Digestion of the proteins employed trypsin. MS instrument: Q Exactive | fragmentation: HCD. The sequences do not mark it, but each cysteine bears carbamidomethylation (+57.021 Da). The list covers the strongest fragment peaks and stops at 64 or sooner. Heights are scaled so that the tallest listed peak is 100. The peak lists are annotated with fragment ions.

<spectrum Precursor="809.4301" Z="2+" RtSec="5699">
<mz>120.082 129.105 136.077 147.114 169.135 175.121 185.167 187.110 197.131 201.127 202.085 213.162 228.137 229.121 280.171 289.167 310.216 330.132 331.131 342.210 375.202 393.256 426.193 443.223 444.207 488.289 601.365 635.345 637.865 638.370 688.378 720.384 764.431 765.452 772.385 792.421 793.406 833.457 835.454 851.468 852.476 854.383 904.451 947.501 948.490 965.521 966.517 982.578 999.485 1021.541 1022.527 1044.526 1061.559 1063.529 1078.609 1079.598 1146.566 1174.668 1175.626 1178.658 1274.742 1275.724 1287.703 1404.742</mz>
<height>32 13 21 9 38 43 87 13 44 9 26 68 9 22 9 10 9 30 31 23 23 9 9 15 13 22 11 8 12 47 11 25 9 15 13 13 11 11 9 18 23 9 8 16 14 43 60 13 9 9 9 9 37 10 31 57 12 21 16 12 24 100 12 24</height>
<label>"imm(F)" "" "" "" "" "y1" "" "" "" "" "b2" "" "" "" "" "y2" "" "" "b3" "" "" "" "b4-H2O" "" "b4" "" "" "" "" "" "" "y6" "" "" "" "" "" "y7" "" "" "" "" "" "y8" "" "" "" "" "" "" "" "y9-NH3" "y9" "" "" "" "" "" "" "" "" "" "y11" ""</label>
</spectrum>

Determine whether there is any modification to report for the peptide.
Modifications to report: none.

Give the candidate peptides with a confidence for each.
NSELLNNLGNFINR (prob. 0.99)

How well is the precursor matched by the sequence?
Compared with the calculated m/z (809.4208), the error amounts to +11.5 ppm.